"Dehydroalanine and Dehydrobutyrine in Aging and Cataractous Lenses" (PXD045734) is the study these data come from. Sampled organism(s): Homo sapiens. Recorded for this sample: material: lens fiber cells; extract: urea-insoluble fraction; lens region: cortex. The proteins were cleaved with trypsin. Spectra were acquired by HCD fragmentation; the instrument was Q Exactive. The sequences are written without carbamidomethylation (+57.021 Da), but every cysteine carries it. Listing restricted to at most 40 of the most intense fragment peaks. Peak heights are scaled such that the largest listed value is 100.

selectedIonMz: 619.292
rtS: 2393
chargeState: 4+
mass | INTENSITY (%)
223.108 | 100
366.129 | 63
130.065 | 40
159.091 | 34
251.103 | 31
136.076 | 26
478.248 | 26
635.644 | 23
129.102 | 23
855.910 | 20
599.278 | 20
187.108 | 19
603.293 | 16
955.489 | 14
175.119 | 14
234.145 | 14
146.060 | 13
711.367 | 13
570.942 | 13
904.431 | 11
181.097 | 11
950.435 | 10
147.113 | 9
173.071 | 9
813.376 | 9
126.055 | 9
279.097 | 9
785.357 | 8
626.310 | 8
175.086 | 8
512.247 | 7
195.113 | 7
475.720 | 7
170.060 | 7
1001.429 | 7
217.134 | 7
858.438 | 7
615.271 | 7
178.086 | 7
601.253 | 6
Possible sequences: unknown
Neutral mass: 2473.139 Da